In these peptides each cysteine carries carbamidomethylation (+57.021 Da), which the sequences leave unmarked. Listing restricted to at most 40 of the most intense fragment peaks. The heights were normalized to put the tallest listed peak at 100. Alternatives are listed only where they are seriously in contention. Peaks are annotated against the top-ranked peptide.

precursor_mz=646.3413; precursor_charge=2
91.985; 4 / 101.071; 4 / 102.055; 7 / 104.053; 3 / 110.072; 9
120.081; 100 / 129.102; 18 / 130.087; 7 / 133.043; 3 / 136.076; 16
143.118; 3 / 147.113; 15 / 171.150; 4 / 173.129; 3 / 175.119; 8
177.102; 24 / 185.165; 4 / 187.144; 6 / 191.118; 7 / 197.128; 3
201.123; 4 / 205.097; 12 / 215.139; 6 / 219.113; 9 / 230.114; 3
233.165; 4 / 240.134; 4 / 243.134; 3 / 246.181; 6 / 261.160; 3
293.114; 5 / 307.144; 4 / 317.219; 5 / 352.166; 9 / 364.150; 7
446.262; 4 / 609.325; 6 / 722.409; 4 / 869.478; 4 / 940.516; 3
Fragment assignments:
147.113 → y1
246.181 → y2
317.219 → y3
446.262 → y4
609.325 → y5
722.409 → y6
869.478 → y7
940.516 → y8
205.097 → b2
352.166 → b3
129.102 → y1-H2O
130.087 → y1-NH3
177.102 → a2
191.118 → internal FA-CO
219.113 → internal FA
233.165 → internal FI-CO
261.160 → internal FI
293.114 → internal YE
364.150 → internal YEA
102.055 → imm(E)
120.081 → imm(F)
136.076 → imm(Y)
Candidate: GFFAFIYEAVK (firm, 99%)
Molecular formula: C66H90N12O15
Calculated mass: 1290.6649 Da
Error: +2.5 ppm
Intensity explained: 78%
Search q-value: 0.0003
Protein: Acetylornithine deacetylase (argE, A0ABR9Z9A7)
Position in protein: 111-121
Taxon: Vibrio anguillarum
Precursor neutral mass: 1290.668 Da

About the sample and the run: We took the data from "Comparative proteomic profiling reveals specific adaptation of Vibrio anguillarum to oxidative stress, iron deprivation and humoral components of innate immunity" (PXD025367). Organism: Vibrio anguillarum. Digestion: trypsin. Which instrument and fragmentation? Q Exactive and HCD.